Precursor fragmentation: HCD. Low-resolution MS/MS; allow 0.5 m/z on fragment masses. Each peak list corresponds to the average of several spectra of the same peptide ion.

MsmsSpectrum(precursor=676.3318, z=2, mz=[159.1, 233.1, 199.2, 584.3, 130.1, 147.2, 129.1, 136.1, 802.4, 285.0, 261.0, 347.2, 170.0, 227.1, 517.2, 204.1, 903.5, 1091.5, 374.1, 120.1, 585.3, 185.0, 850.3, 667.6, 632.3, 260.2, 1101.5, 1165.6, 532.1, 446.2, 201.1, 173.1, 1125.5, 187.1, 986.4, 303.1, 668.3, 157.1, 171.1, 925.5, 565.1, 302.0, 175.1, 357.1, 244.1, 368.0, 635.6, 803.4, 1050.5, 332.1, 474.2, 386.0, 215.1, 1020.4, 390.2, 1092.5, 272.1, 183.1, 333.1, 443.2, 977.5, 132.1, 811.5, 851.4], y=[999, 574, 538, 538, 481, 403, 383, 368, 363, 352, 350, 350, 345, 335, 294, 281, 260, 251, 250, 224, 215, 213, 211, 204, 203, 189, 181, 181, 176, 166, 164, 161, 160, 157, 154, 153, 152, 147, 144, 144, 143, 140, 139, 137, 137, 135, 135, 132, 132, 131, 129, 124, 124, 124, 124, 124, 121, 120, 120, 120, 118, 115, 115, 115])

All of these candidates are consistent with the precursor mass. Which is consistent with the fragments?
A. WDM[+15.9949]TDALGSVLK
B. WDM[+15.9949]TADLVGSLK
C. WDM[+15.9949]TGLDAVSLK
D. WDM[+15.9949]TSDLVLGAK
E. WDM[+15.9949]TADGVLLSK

C, which is WDM[+15.9949]TGLDAVSLK. The b and y ion matches total 9 for A, 9 for B, 12 for C, 6 for D and 7 for E.

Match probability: 99%
Fragment annotation: y1 147.2 | y1-H2O 129.1 | y8 802.4 | y3 347.2 | y9 903.5 | y6 632.3 | y2 260.2 | y11 1165.6 | b4-H2O 532.1 | y4 446.2 | b2 302.0 | y8 M+1 803.4 | y10 1050.5